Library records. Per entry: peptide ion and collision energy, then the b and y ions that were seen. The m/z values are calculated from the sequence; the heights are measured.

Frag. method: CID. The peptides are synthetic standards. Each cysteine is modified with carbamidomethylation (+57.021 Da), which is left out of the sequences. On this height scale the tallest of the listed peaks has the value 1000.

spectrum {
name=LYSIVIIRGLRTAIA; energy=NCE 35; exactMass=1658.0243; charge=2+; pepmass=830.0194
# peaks
277.155;30 [b(2)] 364.187;80 [b(3)] 375.224;20 [y(4)] 429.269;20 [y(8)(2+)] 477.271;30 [b(4)] 479.808;10 [b(8)(2+)] 485.811;30 [y(9)(2+)] 508.319;80 [b(9)(2+)]
531.325;70 [y(5)] 542.353;50 [y(10)(2+)] 576.339;40 [b(5)] 591.888;50 [y(11)(2+)] 642.911;350 [b(11)(2+)] 644.409;110 [y(6)] 648.430;70 [y(12)(2+)] 689.423;100 [b(6)]
691.946;170 [y(13)(2+)] 693.435;200 [b(12)(2+)] 701.430;360 [y(7)] 728.954;390 [b(13)(2+)] 773.477;230 [y(14)(2+)] 785.496;1000 [b(14)(2+)] 802.507;120 [b(7)] 857.532;50 [y(8)]
958.608;190 [b(8)] 970.616;40 [y(9)] 1015.630;90 [b(9)] 1083.700;40 [y(10)] 1128.714;60 [b(10)] 1182.768;40 [y(11)] 1284.815;30 [b(11)] 1295.852;20 [y(12)]
1382.884;30 [y(13)]
}

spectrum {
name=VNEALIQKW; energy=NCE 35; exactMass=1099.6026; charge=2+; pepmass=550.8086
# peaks
205.097;530 [y(1)] 214.119;270 [b(2)] 333.192;620 [y(2)] 343.161;270 [b(3)] 344.213;30 [y(5)(2+)] 414.198;230 [b(4)] 444.253;220 [y(7)(2+)] 448.764;280 [b(8)(2+)]
461.251;670 [y(3)] 501.274;70 [y(8)(2+)] 527.282;920 [b(5)] 574.335;870 [y(4)] 640.366;550 [b(6)] 687.419;510 [y(5)] 758.456;500 [y(6)] 768.425;540 [b(7)]
887.499;570 [y(7)] 896.520;1000 [b(8)] 1001.541;110 [y(8)]
}

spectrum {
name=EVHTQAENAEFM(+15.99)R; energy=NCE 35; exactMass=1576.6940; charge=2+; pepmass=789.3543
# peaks
322.154;23 [y(2)] 366.177;159 [b(3)] 467.225;68 [b(4)] 469.223;159 [y(3)] 595.283;136 [b(5)] 598.265;136 [y(4)] 666.321;545 [b(6)] 669.302;136 [y(5)]
675.299;1000 [y(11)(2+)] 724.833;159 [y(12)(2+)] 783.345;45 [y(6)] 795.363;45 [b(7)] 909.406;68 [b(8)] 912.388;273 [y(7)] 980.443;91 [b(9)] 983.425;432 [y(8)]
1109.486;136 [b(10)] 1111.484;295 [y(9)] 1212.531;409 [y(10)] 1256.554;23 [b(11)]
}

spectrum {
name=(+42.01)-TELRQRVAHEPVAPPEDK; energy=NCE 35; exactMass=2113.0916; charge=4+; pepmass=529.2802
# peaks
262.140;140 [y(2)] 293.148;120 [y(5)(2+)] 328.666;30 [y(6)(2+)] 378.200;30 [y(7)(2+)] 421.558;230 [b(10)(3+)] 426.727;460 [y(8)(2+)] 453.909;620 [b(11)(3+)] 486.932;580 [b(12)(3+)]
488.235;150 [y(4)] 491.248;10 [y(9)(2+)] 498.783;10 [b(8)(2+)] 510.611;580 [b(13)(3+)] 542.962;70 [b(14)(3+)] 559.777;10 [y(10)(2+)] 567.312;450 [b(9)(2+)] 585.288;420 [y(5)]
618.327;180 [b(16)(3+)] 631.834;1000 [b(10)(2+)] 656.325;360 [y(6)] 657.685;170 [y(17)(3+)] 680.360;40 [b(11)(2+)] 729.894;250 [b(12)(2+)] 755.393;40 [y(7)] 765.413;550 [b(13)(2+)]
852.446;70 [y(8)]
}

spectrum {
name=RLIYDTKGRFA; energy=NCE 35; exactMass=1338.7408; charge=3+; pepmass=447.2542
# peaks
197.116;20 [y(3)(2+)] 237.123;10 [y(2)] 289.674;40 [y(5)(2+)] 331.187;50 [b(5)(2+)] 340.198;1000 [y(6)(2+)] 383.277;20 [b(3)] 397.711;10 [y(7)(2+)] 450.246;100 [y(4)]
546.340;10 [b(4)] 552.320;20 [b(9)(2+)] 578.341;20 [y(5)] 661.367;470 [b(5)] 762.414;30 [b(6)]
}

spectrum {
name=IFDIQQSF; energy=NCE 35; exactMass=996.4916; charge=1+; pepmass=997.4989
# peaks
376.187;290 [b(3)] 381.177;60 [y(3)] 489.271;190 [b(4)] 509.235;280 [y(4)] 617.329;650 [b(5)] 622.320;90 [y(5)] 737.346;90 [y(6)] 745.388;1000 [b(6)]
832.420;920 [b(7)] 884.415;20 [y(7)]
}